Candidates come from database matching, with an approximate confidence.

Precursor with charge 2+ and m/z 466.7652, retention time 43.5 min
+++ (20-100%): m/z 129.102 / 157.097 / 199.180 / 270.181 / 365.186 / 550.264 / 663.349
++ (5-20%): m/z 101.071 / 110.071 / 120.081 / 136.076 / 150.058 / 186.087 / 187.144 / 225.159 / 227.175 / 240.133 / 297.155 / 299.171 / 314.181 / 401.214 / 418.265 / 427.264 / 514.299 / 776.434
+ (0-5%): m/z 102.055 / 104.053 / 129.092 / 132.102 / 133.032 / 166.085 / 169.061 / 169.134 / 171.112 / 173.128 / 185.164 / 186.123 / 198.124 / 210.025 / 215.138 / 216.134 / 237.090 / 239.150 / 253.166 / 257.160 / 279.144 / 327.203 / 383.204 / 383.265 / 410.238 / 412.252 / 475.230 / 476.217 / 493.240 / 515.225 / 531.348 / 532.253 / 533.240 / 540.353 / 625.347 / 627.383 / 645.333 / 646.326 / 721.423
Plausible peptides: {"GVIIGQKSM": "99%"}
PTMs: none
Formula: C40H73N11O12S
Mass error: -0.3 ppm
Cleavages seen: 7 of 8
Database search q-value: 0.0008
Taxon: Homo sapiens
Order taken from the database: G1-V2
Annotated peaks: 129.102 [a2], 550.264 [y5], 199.180 [int. II-CO], 270.181 [b3], 663.349 [y6], 365.186 [y3], 157.097 [b2], 299.171 [int. IGQ], 227.175 [int. II], 314.181 [int. GQK], 776.434 [y7], 401.214 [int. GQKS], 150.058 [y1], 186.087 [int. GQ], 101.071 [Q immonium], 427.264 [int. IGQK], 237.090 [y2], 171.112 [int. IG], 533.240 [y5-NH3], 532.253 [y5-H2O], 257.160 [int. QK], 104.053 [M immonium], 476.217 [y4-NH3], 475.230 [y4-H2O], 493.240 [y4], 216.134 [int. KS], 412.252 [int. IIGQ], 646.326 [y6-NH3], 383.265 [b4], 645.333 [y6-H2O], 198.124 [int. KS-H2O]

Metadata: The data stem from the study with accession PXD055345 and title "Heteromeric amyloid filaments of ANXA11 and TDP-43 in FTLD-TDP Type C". The sample was sourced from Homo sapiens. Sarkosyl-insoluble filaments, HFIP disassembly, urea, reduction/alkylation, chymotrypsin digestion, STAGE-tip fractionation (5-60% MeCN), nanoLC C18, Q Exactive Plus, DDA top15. Conditions of this sample: material: prefrontal cortex, sarkosyl-insoluble filament extract; clinical group: FTLD-TDP type C; extract: sarkosyl-insoluble, chymotrypsin digest; fraction: 4. Proteins were subjected to digestion with chymotrypsin. Measured on Q Exactive Plus (HCD).